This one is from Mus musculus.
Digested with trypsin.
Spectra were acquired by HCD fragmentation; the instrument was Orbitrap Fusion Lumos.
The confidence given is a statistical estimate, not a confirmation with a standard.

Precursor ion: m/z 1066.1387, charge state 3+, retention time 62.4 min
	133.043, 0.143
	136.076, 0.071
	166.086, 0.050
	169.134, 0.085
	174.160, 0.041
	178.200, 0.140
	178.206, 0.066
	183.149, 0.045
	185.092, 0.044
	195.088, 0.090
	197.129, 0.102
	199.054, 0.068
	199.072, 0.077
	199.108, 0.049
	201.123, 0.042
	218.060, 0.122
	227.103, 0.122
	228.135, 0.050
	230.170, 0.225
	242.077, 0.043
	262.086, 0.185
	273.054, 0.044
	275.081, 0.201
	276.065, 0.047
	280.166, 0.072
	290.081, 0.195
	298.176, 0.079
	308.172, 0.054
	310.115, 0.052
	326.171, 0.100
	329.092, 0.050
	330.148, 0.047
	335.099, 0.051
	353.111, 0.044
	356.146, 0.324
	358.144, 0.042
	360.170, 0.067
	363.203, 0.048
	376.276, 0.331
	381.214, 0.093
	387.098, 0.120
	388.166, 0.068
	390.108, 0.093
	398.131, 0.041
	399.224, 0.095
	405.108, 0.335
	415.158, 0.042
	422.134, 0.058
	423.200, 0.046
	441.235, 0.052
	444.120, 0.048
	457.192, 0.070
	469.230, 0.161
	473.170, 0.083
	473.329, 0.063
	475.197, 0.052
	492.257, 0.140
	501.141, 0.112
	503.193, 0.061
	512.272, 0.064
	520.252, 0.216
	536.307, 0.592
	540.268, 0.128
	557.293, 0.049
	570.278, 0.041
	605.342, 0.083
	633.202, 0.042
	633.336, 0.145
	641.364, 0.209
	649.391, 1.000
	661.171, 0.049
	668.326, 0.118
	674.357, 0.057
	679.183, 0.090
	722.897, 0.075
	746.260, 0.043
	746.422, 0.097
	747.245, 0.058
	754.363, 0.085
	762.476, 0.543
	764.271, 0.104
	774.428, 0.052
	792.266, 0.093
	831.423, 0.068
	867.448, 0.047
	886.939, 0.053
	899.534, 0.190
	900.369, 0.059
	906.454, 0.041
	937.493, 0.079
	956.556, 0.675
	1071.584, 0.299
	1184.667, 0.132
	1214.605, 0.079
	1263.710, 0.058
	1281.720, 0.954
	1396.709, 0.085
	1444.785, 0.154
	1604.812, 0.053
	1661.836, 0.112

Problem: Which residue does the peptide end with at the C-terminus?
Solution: It is lysine (K).

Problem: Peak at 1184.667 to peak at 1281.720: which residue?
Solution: Taking the difference yields 97.053, in agreement with proline (P), residue mass 97.053.

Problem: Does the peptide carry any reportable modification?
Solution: Yes, report carbamidomethylation on C1, carbamidomethylation on C4, carbamidomethylation on C16, carbamidomethylation on C25 and a TMT 6/10/11-plex tag on K26.

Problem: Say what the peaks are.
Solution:
133.043 a1
136.076 immonium Y
195.088 int(GH)
201.123 int(LS)
218.060 int(C[Carbamidomethyl]G)
228.135 int(GGL)
230.170 intact tag
262.086 a2
275.081 int(C[Carbamidomethyl]GG)
276.065 int(DC[Carbamidomethyl])
290.081 b2
308.172 int(GHI)
310.115 int(DGH)
326.171 int(PLD)
376.276 y1
387.098 b3-H2O
388.166 int(C[Carbamidomethyl]GGL)
390.108 int(DC[Carbamidomethyl]GG)
405.108 b3
415.158 int(GDNQ)
423.200 int(LDGH)
520.252 int(PLDGH)
536.307 y2
633.336 int(PLDGHI)
641.364 y9(2+)
649.391 y3
661.171 b6-H2O
679.183 b6
722.897 y10(2+)
762.476 y4
764.271 a7
792.266 b7
831.423 y12(2+)
886.939 y13-NH3(2+)
899.534 y5
956.556 y6
1071.584 y7
1184.667 y8
1263.710 y9-H2O
1281.720 y9
1444.785 y10
1604.812 y11
1661.836 y12

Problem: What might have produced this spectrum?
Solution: C[Carbamidomethyl]EDC[Carbamidomethyl]GGLLSEGDNQGC[Carbamidomethyl]YPLDGHILC[Carbamidomethyl]K[TMT6plex]
How sure: 0.99
Also possible: -

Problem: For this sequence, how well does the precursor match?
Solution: Against the calculated m/z of 1066.1384, the error is +0.3 ppm.

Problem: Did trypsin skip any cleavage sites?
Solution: Count: 0.

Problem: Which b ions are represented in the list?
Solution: b2, b3, b6 and b7.

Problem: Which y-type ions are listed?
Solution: y1, y2, y3, y4, y5, y6, y7, y8, y9, y10, y11 and y12.